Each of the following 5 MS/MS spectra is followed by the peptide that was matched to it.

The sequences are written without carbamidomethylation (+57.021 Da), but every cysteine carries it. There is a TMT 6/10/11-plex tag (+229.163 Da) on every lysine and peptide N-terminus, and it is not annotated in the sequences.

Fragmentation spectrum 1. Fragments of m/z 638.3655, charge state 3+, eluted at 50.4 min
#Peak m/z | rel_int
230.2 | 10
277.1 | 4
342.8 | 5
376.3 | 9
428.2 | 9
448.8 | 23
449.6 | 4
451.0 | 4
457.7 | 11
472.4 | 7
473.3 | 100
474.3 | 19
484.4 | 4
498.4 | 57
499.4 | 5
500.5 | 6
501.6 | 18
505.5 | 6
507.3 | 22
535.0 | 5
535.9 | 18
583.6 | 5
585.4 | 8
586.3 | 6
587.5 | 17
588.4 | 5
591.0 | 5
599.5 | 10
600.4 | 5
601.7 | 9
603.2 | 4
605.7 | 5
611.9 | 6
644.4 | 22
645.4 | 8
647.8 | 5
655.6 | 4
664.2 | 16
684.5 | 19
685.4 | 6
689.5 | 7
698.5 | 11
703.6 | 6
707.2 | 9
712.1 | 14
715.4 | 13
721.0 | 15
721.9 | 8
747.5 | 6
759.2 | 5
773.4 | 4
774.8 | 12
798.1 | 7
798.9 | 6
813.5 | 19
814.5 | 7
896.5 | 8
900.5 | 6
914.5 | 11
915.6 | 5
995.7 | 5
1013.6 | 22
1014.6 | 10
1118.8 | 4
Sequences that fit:
* VGQAVETVGQAGNPK [0.99]
Monoisotopic mass: 1912.0784 Da
Protein: 26S proteasome non-ATPase regulatory subunit 2 homolog (PECAL_6P09470, A0A8J2SXA7)
Neutral mass: 1912.075 Da
Peak annotations:
| m/z | ion |
|---|---|
| 376.3 | y(1) |
| 448.8 | b(7)-18^2+ |
| 451.0 | y(7)^2+ |
| 457.7 | b(7)^2+ |
| 473.3 | y(2) |
| 474.3 | y(2) isotope |
| 498.4 | b(8)-18^2+ |
| 500.5 | y(8)^2+ |
| 507.3 | b(8)^2+ |
| 535.9 | b(9)^2+ |
| 585.4 | b(4) |
| 587.5 | y(3) |
| 588.4 | y(3) isotope |
| 644.4 | y(4) |
| 645.4 | y(4) isotope |
| 664.2 | b(12)^2+ |
| 684.5 | b(5) |
| 685.4 | b(5) isotope |
| 698.5 | y(5)-17 |
| 712.1 | b(13)-18^2+ |
| 715.4 | y(5) |
| 721.0 | b(13)^2+ |
| 813.5 | b(6) |
| 814.5 | b(6) isotope |
| 896.5 | b(7)-18 |
| 900.5 | y(7) |
| 914.5 | b(7) |
| 915.6 | b(7) isotope |
| 995.7 | b(8)-18 |
| 1013.6 | b(8) |
| 1014.6 | b(8) isotope |

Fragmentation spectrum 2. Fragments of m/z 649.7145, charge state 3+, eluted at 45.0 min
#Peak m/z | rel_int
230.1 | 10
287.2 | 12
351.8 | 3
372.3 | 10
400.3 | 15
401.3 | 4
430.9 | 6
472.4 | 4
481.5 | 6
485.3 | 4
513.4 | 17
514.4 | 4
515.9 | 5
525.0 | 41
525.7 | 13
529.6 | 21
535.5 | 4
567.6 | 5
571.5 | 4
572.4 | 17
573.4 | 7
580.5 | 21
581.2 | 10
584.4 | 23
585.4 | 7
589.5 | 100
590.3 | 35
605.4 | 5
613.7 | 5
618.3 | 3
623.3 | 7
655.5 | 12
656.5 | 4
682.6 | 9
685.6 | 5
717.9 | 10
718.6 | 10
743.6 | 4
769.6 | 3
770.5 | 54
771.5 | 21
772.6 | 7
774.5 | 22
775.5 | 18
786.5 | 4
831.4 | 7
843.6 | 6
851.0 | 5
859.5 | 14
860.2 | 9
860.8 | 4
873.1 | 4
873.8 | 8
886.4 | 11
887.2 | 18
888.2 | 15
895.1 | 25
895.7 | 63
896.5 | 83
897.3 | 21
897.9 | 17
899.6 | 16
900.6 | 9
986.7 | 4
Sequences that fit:
* GILAADESTGTIGKR [0.99]
Monoisotopic mass: 1946.1202 Da
Protein: Fructose-bisphosphate aldolase (PECAL_1P30670, A0A8J2S7Y7)
Neutral mass: 1946.122 Da
Peak annotations:
| m/z | ion |
|---|---|
| 287.2 | b(1) |
| 351.8 | y(4)^2+ |
| 372.3 | a(2) |
| 400.3 | b(2) |
| 401.3 | b(2) isotope |
| 481.5 | y(7)^2+ |
| 513.4 | b(3) |
| 525.0 | y(8)^2+ |
| 572.4 | y(3)-17 |
| 573.4 | y(3)-17 isotope |
| 580.5 | y(9)-18^2+ |
| 584.4 | b(4) |
| 585.4 | b(4) isotope |
| 589.5 | y(3) |
| 590.3 | y(3) isotope |
| 655.5 | b(5) |
| 656.5 | b(5) isotope |
| 682.6 | y(11)^2+ |
| 685.6 | y(4)-17 |
| 717.9 | y(12)^2+ |
| 770.5 | b(6) |
| 771.5 | b(6) isotope |
| 774.5 | y(13)^2+ |
| 843.6 | y(6)-17 |
| 887.2 | b(14)^2+ |
| 899.6 | b(7) |
| 900.6 | b(7) isotope |
| 986.7 | b(8) |

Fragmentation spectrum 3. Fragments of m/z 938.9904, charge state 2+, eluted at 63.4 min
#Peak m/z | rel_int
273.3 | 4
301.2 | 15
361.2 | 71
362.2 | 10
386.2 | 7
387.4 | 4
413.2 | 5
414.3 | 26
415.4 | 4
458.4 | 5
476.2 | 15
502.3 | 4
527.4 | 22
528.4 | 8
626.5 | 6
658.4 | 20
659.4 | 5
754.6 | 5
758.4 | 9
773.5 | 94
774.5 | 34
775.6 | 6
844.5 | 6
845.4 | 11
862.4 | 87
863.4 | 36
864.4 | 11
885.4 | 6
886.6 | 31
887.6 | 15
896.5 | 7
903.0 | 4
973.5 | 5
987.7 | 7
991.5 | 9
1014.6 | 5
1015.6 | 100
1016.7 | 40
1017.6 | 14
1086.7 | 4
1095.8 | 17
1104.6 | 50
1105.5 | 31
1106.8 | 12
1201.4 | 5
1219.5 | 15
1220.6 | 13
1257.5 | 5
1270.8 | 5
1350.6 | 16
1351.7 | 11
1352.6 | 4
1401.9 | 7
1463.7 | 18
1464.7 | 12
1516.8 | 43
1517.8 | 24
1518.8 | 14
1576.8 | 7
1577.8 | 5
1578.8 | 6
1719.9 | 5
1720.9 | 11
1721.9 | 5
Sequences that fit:
* AILMDLEPGTMDSVR [0.99]
Monoisotopic mass: 1875.9637 Da
Neutral mass: 1875.966 Da
Peak annotations:
| m/z | ion |
|---|---|
| 273.3 | a(1) |
| 301.2 | b(1) |
| 361.2 | y(3) |
| 362.2 | y(3) isotope |
| 386.2 | a(2) |
| 414.3 | b(2) |
| 415.4 | b(2) isotope |
| 476.2 | y(4) |
| 527.4 | b(3) |
| 528.4 | b(3) isotope |
| 658.4 | b(4) |
| 659.4 | b(4) isotope |
| 773.5 | b(5) |
| 774.5 | b(5) isotope |
| 844.5 | y(8)-18 |
| 845.4 | y(8)-17 |
| 862.4 | y(8) |
| 863.4 | y(8) isotope |
| 886.6 | b(6) |
| 887.6 | b(6) isotope |
| 973.5 | y(9)-18 |
| 987.7 | a(7) |
| 991.5 | y(9) |
| 1015.6 | b(7) |
| 1016.7 | b(7) isotope |
| 1086.7 | y(10)-18 |
| 1104.6 | y(10) |
| 1105.5 | y(10) isotope |
| 1201.4 | y(11)-18 |
| 1219.5 | y(11) |
| 1220.6 | y(11) isotope |
| 1270.8 | b(10) |
| 1350.6 | y(12) |
| 1351.7 | y(12) isotope |
| 1401.9 | b(11) |
| 1463.7 | y(13) |
| 1464.7 | y(13) isotope |
| 1516.8 | b(12) |
| 1517.8 | b(12) isotope |
| 1576.8 | y(14) |
| 1577.8 | y(14) isotope |

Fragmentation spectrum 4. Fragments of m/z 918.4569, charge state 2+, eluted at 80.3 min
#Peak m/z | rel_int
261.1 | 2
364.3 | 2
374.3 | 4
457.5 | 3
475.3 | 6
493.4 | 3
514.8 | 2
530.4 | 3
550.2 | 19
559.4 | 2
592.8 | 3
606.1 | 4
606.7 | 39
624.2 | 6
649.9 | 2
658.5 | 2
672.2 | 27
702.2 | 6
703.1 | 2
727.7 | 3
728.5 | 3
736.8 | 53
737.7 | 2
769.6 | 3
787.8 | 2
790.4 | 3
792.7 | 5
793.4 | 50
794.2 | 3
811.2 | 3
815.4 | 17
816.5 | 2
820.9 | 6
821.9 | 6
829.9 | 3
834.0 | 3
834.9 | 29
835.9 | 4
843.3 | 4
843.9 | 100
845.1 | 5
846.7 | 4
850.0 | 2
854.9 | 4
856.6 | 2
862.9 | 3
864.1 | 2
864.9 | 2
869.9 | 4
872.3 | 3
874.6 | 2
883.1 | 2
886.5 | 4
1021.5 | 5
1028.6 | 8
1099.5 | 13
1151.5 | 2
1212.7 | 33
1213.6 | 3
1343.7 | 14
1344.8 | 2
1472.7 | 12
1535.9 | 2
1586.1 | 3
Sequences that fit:
* ANDGDIVNAIMELTM [0.99]
Monoisotopic mass: 1834.9008 Da
Protein: NAC-A/B domain-containing protein (PCAL00307_LOCUS13671, A0A7S3ZZ93)
Neutral mass: 1834.899 Da
Peak annotations:
| m/z | ion |
|---|---|
| 364.3 | y(3) |
| 475.3 | y(4)-18 |
| 493.4 | y(4) |
| 530.4 | b(3) |
| 559.4 | a(4) |
| 624.2 | y(5) |
| 702.2 | b(5) |
| 703.1 | b(5) isotope |
| 790.4 | y(7)-18 |
| 815.4 | b(6) |
| 816.5 | b(6) isotope |
| 886.5 | a(7) |
| 1021.5 | y(9) |
| 1028.6 | b(8) |
| 1099.5 | b(9) |
| 1212.7 | b(10) |
| 1213.6 | b(10) isotope |
| 1343.7 | b(11) |
| 1344.8 | b(11) isotope |
| 1472.7 | b(12) |
| 1535.9 | y(14) |

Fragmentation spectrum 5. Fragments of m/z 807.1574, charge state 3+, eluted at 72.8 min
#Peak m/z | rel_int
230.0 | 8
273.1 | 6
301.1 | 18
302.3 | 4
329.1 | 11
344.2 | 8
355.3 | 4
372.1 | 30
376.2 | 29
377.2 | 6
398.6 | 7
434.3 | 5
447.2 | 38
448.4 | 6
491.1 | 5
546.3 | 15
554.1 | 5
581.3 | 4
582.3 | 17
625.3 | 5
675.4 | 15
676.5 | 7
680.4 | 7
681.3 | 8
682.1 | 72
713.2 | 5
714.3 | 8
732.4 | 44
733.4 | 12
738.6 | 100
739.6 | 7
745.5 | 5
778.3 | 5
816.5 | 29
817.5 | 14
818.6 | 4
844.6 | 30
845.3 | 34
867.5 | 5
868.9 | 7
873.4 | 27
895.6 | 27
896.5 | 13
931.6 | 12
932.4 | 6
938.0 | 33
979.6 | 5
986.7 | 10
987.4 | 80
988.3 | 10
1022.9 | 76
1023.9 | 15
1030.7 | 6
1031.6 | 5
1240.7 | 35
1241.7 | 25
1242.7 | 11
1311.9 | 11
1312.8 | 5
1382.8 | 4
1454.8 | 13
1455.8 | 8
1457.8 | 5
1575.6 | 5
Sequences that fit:
* VPGGEILPEQLIVLGEVAK [0.99]
Monoisotopic mass: 2418.4503 Da
Protein: Rieske domain-containing protein (PECAL_2P02240, A0A8J2WYU7)
Neutral mass: 2418.450 Da
Peak annotations:
| m/z | ion |
|---|---|
| 301.1 | a(1) |
| 329.1 | b(1) |
| 376.2 | y(1) |
| 377.2 | y(1) isotope |
| 447.2 | y(2) |
| 448.4 | y(2) isotope |
| 546.3 | y(3) |
| 625.3 | b(10)^2+ |
| 675.4 | y(4) |
| 676.5 | y(4) isotope |
| 682.1 | b(11)^2+ |
| 732.4 | y(5) |
| 733.4 | y(5) isotope |
| 738.6 | b(12)^2+ |
| 844.6 | b(14)^2+ |
| 845.3 | y(6) |
| 873.4 | b(15)^2+ |
| 895.6 | b(7) |
| 896.5 | b(7) isotope |
| 931.6 | y(15)-18^2+ |
| 938.0 | b(16)^2+ |
| 987.4 | b(17)^2+ |
| 1022.9 | b(18)^2+ |
| 1457.8 | b(12)-18 |

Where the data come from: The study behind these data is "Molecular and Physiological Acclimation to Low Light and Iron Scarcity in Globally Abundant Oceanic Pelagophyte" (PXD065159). Source species: Pelagomonas calceolata. For digestion, trypsin was used. Fragmentation by CID; spectra measured on LTQ Orbitrap Velos. Low-resolution MS/MS; allow 0.5 m/z on fragment masses.